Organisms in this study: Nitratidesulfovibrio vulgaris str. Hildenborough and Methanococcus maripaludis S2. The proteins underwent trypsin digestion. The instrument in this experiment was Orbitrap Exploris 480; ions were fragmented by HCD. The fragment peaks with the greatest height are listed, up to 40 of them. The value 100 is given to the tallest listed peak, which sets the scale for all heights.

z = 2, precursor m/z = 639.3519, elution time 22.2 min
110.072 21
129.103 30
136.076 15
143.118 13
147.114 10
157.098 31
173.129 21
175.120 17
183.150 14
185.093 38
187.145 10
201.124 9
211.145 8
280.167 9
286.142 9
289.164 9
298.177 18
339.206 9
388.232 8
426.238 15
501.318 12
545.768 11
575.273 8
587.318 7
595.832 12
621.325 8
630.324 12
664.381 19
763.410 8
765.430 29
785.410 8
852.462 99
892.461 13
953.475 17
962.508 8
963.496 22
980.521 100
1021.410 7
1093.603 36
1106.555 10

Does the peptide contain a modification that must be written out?
Modifications to report: none.

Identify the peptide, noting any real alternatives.
SPIQSTYLVNR
Estimated probability: 0.99

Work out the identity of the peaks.
ion	m/z
y(1)	175.120
y(2)	289.164
y(3)	388.232
y(4)	501.318
y(5)	664.381
y(6)	765.430
y(7)	852.462
y(8)	980.521
y(9)	1093.603
y(10)^2+	595.832
b(2)	185.093
b(3)	298.177
b(4)	426.238
y(8)-H2O	962.508
y(8)-NH3	963.496
y(10)-NH3^2+	587.318
b(3)-H2O	280.167
a(2)	157.098
internal PI-CO	183.150
internal PI	211.145
internal PIQ	339.206
imm Y	136.076